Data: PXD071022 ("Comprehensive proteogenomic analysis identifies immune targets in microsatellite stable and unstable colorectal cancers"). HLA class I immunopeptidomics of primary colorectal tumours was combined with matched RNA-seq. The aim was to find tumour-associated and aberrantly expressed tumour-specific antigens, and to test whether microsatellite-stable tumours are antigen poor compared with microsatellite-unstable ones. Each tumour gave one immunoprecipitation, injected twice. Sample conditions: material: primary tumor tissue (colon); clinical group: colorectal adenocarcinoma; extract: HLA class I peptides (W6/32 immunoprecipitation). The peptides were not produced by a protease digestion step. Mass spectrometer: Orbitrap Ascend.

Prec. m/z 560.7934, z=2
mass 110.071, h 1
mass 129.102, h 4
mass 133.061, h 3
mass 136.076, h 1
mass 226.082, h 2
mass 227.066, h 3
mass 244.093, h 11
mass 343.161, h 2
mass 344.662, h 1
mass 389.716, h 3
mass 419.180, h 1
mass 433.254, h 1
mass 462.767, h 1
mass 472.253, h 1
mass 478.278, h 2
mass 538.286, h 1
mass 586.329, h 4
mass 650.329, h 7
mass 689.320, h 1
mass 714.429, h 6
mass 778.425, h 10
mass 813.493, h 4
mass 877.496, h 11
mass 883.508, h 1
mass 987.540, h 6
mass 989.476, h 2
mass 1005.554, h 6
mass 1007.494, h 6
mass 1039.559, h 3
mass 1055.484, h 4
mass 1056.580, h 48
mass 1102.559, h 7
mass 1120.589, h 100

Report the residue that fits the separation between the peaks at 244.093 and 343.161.
The step is 99.068; valine (V) has residue mass 99.068 and matches it.

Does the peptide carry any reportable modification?
Yes, this peptide has oxidation on M7.

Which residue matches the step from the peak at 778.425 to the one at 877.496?
Measured gap 99.071 versus residue mass 99.068: a match to valine (V).

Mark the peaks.
650.329,y5
778.425,y6 +K
389.716,y6²⁺
877.496,y7 +V
1005.554,y8 +Q
244.093,b2 +DQ
343.161,b3 +V
989.476,b8
586.329,y5-CH4SO
714.429,y6-CH4SO
813.493,y7-CH4SO
987.540,y8-H2O
226.082,b2-H2O
227.066,b2-NH3

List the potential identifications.
DQVKSRM[+15.9949]QL
Reliability: very strong

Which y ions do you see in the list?
y5, y6, y7 and y8.

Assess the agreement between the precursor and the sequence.
Calculated m/z: 560.7926; error: +1.4 ppm.

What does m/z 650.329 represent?
At m/z 650.329: y5, corresponding to the last 5 residues (SRMQL), charge 1+.